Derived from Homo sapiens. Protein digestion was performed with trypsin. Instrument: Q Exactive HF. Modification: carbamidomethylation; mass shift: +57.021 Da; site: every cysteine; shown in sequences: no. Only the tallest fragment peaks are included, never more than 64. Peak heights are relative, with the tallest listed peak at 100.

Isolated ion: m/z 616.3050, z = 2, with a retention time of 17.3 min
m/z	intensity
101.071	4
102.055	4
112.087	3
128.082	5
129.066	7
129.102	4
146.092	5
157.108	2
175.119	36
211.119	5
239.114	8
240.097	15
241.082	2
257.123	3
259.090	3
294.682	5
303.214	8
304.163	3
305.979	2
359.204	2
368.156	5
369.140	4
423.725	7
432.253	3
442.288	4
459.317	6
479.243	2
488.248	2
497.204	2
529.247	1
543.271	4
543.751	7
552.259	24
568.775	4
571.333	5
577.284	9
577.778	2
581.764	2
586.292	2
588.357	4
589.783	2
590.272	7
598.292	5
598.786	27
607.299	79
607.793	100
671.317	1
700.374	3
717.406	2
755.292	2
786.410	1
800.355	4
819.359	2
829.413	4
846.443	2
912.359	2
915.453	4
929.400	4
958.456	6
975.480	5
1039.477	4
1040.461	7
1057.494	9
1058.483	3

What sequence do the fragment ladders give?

Precursor m/z = 616.3050, charge = 2+, neutral mass = 1230.595 Da.

y ladder from the C-terminus, baseline water + proton = 19.018:
y1 175.119: +156.101 = R
y2 303.214: +128.095 = K
y3 459.317: +156.103 = R
y4 588.357: +129.040 = E
y5 717.406: +129.049 = E
y6 846.443: +129.037 = E
y7 975.480: +129.037 = E
From the last y ion to the intact peptide (MH+): 256.12 = a mass that would fit Q + Q

Beginning at a proton (1.007), read the b ions from the N-terminus:
b2 257.123: +256.116 = a mass that would fit Q + Q
b? 929.400: +672.277 = a gap, left open
b? 1057.494: +128.094 = K
The last b ion falls 156.10 short of MH+ minus water, which corresponds to R

Combined: [256.116 Da]EEEERKR. These steps give only the mass of each gap.

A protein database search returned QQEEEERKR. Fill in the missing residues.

QQ accounts for the 256.116 gap (calc. 256.117).
Its calculated mass is 1230.595 Da, and the precursor gives 1230.595.

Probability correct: 99%
Ion assignments:
mz,ion
175.119,y1
303.214,y2
459.317,y3
588.357,y4
294.682,y4 2+
717.406,y5
359.204,y5 2+
846.443,y6
423.725,y6 2+
975.480,y7
488.248,y7 2+
257.123,b2
929.400,b7
1057.494,b8
529.247,b8 2+
157.108,y1-H2O
442.288,y3-NH3
571.333,y4-NH3
700.374,y5-NH3
829.413,y6-NH3
958.456,y7-NH3
479.243,y7-H2O 2+
543.271,y8-H2O 2+
239.114,b2-H2O
240.097,b2-NH3
368.156,b3-H2O
369.140,b3-NH3
497.204,b4-H2O
755.292,b6-H2O
912.359,b7-NH3
1039.477,b8-H2O
1040.461,b8-NH3
101.071,a1
607.299,precursor-H2O 2+
607.793,precursor-NH3 2+
241.082,internal EE-H2O
259.090,internal EE
102.055,imm. E
112.087,imm. R-NH3